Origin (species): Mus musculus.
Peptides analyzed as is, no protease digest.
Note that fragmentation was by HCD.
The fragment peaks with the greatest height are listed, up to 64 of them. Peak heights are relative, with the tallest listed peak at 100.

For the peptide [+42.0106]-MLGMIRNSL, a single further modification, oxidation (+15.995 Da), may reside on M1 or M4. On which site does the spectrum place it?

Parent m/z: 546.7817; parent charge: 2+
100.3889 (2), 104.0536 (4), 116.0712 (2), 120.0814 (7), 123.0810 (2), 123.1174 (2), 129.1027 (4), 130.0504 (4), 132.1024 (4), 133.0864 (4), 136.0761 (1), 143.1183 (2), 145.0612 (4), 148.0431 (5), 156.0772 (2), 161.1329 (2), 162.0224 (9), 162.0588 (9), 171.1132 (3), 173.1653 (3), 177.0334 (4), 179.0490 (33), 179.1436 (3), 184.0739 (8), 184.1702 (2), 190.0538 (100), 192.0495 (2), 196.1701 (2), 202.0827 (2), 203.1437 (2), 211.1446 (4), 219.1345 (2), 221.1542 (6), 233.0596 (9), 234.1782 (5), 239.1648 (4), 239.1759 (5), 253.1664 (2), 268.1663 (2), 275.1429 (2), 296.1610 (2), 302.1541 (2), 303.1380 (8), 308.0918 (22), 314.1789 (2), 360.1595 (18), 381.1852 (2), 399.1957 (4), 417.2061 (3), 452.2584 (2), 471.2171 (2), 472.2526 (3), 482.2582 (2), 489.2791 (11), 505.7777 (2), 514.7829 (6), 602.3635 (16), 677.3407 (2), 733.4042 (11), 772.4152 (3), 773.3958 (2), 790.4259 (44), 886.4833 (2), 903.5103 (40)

M1 carries the modification: [+42.0106]-M[+15.9949]LGMIRNSL. What is seen for b1 at 190.0538, y7 at 790.4259 and y8 at 903.5103 fits M1 and does not fit M4.

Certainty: confident, 99%
Ions assigned:
104.0536  immonium M
132.1024  y1
143.1183  internal-LG-CO
162.0588  a1
171.1132  internal-LG
184.0739  internal-NS-H2O
190.0538  b1
202.0827  internal-NS
219.1345  y2
275.1429  a2
296.1610  b3-CH4SO
302.1541  internal-LGM
303.1380  b2
360.1595  b3
452.2584  y8++
472.2526  y4-NH3
489.2791  y4
514.7829  precursor-CH4SO++
602.3635  y5
733.4042  y6
772.4152  y7-H2O
773.3958  y7-NH3
790.4259  y7
886.4833  y8-NH3
903.5103  y8